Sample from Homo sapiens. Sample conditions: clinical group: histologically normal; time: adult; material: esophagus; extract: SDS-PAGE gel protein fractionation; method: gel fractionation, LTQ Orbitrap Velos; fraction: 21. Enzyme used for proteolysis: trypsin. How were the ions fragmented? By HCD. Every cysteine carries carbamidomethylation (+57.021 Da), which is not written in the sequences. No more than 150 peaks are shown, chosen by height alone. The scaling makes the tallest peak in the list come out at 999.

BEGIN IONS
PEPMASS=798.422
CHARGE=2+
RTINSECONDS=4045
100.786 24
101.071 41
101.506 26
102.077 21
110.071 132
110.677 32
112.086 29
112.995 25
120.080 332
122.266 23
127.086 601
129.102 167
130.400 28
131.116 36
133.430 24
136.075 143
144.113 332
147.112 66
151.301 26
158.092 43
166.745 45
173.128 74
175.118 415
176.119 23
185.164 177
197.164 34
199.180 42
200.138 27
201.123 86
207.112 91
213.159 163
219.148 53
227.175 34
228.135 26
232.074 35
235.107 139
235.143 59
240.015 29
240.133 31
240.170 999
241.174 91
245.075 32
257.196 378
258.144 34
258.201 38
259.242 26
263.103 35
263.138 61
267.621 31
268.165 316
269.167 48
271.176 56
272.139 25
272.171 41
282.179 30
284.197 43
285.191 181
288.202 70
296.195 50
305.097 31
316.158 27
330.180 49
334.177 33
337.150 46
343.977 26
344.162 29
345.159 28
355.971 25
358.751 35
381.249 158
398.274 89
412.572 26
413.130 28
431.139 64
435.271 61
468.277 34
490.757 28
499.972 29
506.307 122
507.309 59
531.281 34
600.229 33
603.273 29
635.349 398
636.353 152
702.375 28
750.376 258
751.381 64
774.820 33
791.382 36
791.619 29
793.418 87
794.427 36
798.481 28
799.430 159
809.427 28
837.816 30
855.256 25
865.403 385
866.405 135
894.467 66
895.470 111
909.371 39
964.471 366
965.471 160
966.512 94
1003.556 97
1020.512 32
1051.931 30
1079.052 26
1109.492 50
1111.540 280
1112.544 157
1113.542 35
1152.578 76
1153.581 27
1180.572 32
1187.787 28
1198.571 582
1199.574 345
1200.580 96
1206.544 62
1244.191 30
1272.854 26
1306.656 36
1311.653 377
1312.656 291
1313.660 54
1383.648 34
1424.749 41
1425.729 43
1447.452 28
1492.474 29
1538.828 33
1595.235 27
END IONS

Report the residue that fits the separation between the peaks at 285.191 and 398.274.
The difference is 113.083, which corresponds to leucine or isoleucine (L/I), residue mass 113.084.

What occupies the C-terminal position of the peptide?
Arginine, R.

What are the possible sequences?
[+43.0058]-KLLSFVDDEAFIR
Reliability: secure

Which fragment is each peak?
imm. R-NH3 (112.09); imm. F (120.08); a1 (144.11); y1-NH3 (158.09); internal LS-CO (173.13); y1 (175.12); internal LL-CO (199.18); internal LS (201.12); internal SF-CO (207.11); internal LL (227.18); internal SF (235.11); internal DE (245.08); a2 (257.20); a2 isotope (258.20); b2-NH3 (268.17); b2-NH3 isotope (269.17); y2-NH3 (271.18); b2 (285.19); y2 (288.20); internal SFV (334.18); b3-NH3 (381.25); b3 (398.27); internal DDEA (431.14); y3 (435.27); b4-NH3 (468.28); y4 (506.31); y4 isotope (507.31); y5 (635.35); y5 isotope (636.35); y6 (750.38); y6 isotope (751.38); y7 (865.40); y7 isotope (866.41); y8 (964.47); y8 isotope (965.47); y9 (1111.54); y9 isotope (1112.54); y9 2nd isotope (1113.54); y10 (1198.57); y10 isotope (1199.57); y10 2nd isotope (1200.58); y11 (1311.65); y11 isotope (1312.66); y11 2nd isotope (1313.66); y12 (1424.75)

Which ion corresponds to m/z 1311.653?
The identity of the m/z 1311.653 peak is y11: the last 11 residues (LSFVDDEAFIR), charge 1+.

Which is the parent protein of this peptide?
Glycogen phosphorylase, muscle form (PYGM, P11217), residues 521 to 533.

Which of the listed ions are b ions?
b2 and b3.

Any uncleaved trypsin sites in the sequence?
No cut occurred after K1, so the count is 1.